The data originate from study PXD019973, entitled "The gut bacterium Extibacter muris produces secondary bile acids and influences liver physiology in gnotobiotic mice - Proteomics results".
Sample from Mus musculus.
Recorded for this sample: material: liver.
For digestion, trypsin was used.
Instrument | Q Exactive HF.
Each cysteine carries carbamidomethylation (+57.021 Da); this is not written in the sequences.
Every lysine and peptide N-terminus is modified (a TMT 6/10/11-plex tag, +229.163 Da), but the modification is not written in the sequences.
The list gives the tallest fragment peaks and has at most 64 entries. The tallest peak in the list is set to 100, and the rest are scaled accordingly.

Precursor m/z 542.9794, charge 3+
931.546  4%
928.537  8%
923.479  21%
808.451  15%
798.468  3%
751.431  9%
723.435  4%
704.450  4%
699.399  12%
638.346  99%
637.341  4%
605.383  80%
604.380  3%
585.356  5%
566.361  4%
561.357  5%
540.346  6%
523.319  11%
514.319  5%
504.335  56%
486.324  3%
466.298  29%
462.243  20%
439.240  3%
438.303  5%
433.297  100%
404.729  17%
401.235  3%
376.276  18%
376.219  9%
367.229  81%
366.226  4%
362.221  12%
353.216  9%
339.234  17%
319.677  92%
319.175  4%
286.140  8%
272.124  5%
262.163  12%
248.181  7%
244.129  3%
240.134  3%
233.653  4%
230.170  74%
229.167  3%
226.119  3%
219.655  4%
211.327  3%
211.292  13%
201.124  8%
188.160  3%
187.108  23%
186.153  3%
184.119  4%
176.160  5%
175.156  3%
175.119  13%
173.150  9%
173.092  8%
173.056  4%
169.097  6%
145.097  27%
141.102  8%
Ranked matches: {"HVGDLGN[+0.9840]VTAGK": "secure, 99%"}
Chemical formula: C65[13C]8H121N17[15N]2O22
Explained intensity: 81%
Backbone bonds with an ion: 11 of 11
Source protein: Superoxide dismutase [Cu-Zn] (Sod1, P08228)
Species: Mus musculus
Measured neutral mass: 1625.916 Da
Residues whose order the peaks leave open: none
Identified fragments:
376.276  y1
433.297  y2
504.335  y3
605.383  y4
704.450  y5
367.229  b1
184.119  b1++
466.298  b2
233.653  b2++
523.319  b3
262.163  b3++
638.346  b4
319.677  b4++
751.431  b5
376.219  b5++
808.451  b6
404.729  b6++
923.479  b7
462.243  b7++
486.324  y3-H2O
401.235  y6-H2O++
339.234  a1
438.303  a2
723.435  a5
145.097  internal TA-CO
173.056  internal GD
173.092  internal TA
201.124  internal VT
272.124  internal VGD
286.140  internal GDL
230.170  cleaved tag